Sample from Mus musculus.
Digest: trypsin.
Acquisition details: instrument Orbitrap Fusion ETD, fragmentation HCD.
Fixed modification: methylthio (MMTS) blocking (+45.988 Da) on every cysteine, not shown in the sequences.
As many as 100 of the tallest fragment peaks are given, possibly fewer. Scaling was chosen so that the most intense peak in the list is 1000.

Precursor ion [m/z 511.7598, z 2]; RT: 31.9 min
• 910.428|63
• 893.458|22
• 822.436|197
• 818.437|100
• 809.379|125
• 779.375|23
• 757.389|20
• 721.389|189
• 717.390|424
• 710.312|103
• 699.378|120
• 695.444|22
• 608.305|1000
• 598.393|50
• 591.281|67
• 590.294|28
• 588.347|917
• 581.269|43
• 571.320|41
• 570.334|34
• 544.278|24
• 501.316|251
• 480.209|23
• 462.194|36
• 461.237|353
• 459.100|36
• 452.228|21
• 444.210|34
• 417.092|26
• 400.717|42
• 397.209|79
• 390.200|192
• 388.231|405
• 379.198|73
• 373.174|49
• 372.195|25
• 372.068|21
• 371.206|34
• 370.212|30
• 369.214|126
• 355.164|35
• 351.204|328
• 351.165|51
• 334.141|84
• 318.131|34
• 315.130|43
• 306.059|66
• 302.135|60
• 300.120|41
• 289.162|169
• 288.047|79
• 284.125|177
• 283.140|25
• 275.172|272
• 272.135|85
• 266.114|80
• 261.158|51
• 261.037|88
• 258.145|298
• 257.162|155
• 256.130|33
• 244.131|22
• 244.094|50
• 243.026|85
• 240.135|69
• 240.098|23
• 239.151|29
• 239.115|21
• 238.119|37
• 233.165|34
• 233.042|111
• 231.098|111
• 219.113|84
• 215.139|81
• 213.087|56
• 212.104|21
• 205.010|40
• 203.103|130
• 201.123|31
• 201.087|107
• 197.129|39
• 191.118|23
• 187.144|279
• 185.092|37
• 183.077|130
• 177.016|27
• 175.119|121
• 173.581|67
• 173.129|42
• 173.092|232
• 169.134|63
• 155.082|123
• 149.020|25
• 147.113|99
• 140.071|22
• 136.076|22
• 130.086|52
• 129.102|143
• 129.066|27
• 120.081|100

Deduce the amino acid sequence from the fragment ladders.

A precursor at m/z 511.7598 with charge 2+ means a neutral mass of 1021.505 Da.

y ladder, starting at 19.018 for water plus a proton, read from the C-terminus:
y1 147.113: +128.095 = K
y2 275.172: +128.059 = Q
y3 390.200: +115.028 = D
y4 461.237: +71.037 = A
y5 608.305: +147.068 = F
y6 721.389: +113.084 = L/I
y7 822.436: +101.047 = T
Last y ion to MH+: 200.08 = a gap that could be A + E

Series: b; read from: N-terminus; start: a proton (1.007):
b2 201.087: +200.080 = a gap that could be A + E
b3 302.135: +101.048 = T

These singly charged ions give only part of the sequence: [200.080 Da]TLFADQK. Read L as L or I.

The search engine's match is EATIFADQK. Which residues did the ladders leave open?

The gap of 200.080 is EA, calculated 200.080.
Total: 1021.508 Da calculated, 1021.505 Da from the precursor.

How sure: 99%
Assignments: Imm-F (120.081), y1-H2O (129.102), y1-NH3 (130.086), y1 (147.113), a2 (173.092), b2-H2O (183.077), b2 (201.087), y2-H2O (257.162), y2-NH3 (258.145), y2 (275.172), b3-H2O (284.125), b3 (302.135), int ADQ (315.130), int FAD (334.141), y3-NH3 (373.174), y3 (390.200), b4-H2O (397.209), y4-NH3 (444.210), y4 (461.237), b5-H2O (544.278), y5-H2O (590.294), y5-NH3 (591.281), y5 (608.305), y6 (721.389), y7 (822.436)